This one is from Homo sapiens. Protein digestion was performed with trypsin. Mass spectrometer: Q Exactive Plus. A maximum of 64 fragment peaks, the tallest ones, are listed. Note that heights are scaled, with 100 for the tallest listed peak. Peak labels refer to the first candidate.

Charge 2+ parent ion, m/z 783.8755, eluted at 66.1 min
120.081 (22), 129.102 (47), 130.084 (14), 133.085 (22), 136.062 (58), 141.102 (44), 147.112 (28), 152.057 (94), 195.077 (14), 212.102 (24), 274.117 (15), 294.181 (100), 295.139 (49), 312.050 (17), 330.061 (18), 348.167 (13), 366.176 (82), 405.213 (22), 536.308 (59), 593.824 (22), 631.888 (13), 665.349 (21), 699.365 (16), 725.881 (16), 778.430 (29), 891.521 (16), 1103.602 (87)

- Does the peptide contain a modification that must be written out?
  Yes. On the peptide: phosphorylation on T4.

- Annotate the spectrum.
  147.112 (y1), 294.181 (y2), 536.308 (y4), 665.349 (y5), 778.430 (y6), 891.521 (y7), 1103.602 (y9), 129.102 (y1-H2O), 130.084 (y1-NH3), 405.213 (y3-H2O), 593.824 (y10-H3PO4^2), 699.365 (y12-H3PO4^2), 366.176 (b4-H3PO4), 141.102 (a2), 212.102 (int(PN)), 120.081 (F immonium)

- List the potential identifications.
  APNT[Phospho]PDILEIEFK [high, 99%]

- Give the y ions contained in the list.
  y1, y2, y4, y5, y6, y7 and y9.

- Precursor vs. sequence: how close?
  The error is -0.9 ppm relative to the theoretical m/z of 783.8762.